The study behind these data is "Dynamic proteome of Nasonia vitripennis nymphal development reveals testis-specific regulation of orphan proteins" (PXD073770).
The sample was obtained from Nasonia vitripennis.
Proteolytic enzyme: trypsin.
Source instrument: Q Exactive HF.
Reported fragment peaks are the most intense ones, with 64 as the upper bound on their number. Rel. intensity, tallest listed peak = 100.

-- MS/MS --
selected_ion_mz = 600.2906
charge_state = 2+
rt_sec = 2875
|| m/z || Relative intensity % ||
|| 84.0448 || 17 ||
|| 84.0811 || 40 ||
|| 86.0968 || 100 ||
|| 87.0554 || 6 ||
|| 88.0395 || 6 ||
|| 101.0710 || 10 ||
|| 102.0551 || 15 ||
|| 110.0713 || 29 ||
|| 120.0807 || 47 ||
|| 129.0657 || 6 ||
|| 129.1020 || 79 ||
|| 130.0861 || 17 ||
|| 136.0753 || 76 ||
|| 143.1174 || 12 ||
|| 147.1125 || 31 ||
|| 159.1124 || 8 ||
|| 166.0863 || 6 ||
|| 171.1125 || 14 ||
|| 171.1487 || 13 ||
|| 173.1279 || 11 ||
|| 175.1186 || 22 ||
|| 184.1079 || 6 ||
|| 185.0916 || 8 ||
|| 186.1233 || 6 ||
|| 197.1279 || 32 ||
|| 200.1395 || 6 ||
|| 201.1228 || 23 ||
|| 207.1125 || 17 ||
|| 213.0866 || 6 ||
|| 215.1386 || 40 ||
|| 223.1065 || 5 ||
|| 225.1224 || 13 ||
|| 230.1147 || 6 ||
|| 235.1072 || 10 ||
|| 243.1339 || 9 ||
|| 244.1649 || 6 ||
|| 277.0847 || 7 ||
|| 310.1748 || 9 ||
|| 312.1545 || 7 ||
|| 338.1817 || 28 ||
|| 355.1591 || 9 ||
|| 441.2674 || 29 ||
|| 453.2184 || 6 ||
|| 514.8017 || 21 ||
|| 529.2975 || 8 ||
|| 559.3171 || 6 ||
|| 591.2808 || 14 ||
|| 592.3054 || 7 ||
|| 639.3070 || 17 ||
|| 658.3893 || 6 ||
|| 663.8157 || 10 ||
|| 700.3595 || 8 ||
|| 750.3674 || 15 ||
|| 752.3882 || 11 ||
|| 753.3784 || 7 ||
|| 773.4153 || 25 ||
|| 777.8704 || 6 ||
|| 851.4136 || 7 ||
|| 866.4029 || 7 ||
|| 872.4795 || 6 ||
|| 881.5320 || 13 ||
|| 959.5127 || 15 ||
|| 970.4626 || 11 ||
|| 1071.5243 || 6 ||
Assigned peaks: 175.1186 (y1) | 338.1817 (y2) | 639.3070 (y5) | 752.3882 (y6) | 970.4626 (y8) | 1071.5243 (y9) | 230.1147 (b2) | 866.4029 (y7-NH3) | 213.0866 (b2-NH3) | 101.0710 (a1) | 591.2808 (precursor-H2O^2) | 84.0448 (Q-NH3 immonium) | 86.0968 (L/I immonium) | 88.0395 (D immonium) | 136.0753 (Y immonium)
Call: QTSMLSVDYR (prob. 0.99)
Calculated monoisotopic mass: 1198.5652 Da; Bond coverage: 6 of 9